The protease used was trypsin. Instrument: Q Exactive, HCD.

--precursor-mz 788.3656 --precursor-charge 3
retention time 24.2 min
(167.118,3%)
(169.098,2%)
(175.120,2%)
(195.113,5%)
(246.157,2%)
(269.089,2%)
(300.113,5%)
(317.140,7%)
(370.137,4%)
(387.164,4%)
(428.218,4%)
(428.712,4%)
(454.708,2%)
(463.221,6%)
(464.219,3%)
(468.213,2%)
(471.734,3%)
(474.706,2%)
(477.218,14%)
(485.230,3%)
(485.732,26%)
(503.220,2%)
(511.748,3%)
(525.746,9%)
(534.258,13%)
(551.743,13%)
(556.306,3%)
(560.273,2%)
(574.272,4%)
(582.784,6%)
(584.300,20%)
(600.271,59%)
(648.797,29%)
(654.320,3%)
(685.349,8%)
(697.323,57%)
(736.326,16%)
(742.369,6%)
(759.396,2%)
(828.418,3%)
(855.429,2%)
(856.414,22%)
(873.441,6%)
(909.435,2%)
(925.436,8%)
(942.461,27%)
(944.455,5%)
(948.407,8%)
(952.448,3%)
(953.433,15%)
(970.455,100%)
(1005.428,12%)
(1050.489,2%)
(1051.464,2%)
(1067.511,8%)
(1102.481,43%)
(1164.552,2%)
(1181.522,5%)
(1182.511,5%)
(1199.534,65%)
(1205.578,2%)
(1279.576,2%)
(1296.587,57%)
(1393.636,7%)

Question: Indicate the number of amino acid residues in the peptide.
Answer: It contains 22 residues.

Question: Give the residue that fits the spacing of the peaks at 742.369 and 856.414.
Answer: A difference of 114.045 is observed; it matches asparagine (N), residue mass 114.043.

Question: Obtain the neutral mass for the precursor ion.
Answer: It is 2362.075 Da, since (m/z − 1.00728) × 3 gives that value.

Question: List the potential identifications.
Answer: C(cam)RPAVTGNNPPPPGPDC(cam)C(cam)AVAR
ID confidence: near certain
Competing matches: none found

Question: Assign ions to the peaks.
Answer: 167.118 (int PP-CO), 169.098 (int PA), 175.120 (y1), 195.113 (int PP), 246.157 (y2), 300.113 (b2-NH3), 317.140 (b2), 387.164 (int TGNN), 428.712 (b8²⁺), 464.219 (int PPGPD), 474.706 (y8²⁺), 477.218 (b9-NH3²⁺), 485.230 (b4), 485.732 (b9²⁺), 503.220 (y9²⁺), 525.746 (b10-NH3²⁺), 534.258 (b10²⁺), 551.743 (y10²⁺), 556.306 (a5), 574.272 (b11-NH3²⁺), 582.784 (b11²⁺), 584.300 (b5), 600.271 (y11²⁺), 648.797 (y12²⁺), 685.349 (b6), 697.323 (y13²⁺), 736.326 (y6), 742.369 (b7), 828.418 (a8), 856.414 (b8), 942.461 (a9), 948.407 (y8), 952.448 (b9-H2O), 953.433 (b9-NH3), 970.455 (b9), 1005.428 (y9), 1050.489 (b10-NH3), 1067.511 (b10), 1102.481 (y10), 1164.552 (b11), 1181.522 (y11-H2O), 1182.511 (y11-NH3), 1199.534 (y11), 1296.587 (y12), 1393.636 (y13)

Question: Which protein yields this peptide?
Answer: Bifunctional inhibitor/lipid-transfer protein/seed storage 2S albumin superfamily protein (ATLTP44, Q9FJ65, Arabidopsis thaliana), residues 44 to 65.

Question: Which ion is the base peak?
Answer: m/z 970.455 is identified as b9, representing the first 9 residues (CRPAVTGNN), charge 1+.

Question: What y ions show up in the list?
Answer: y1, y2, y6, y8, y9, y10, y11, y12 and y13.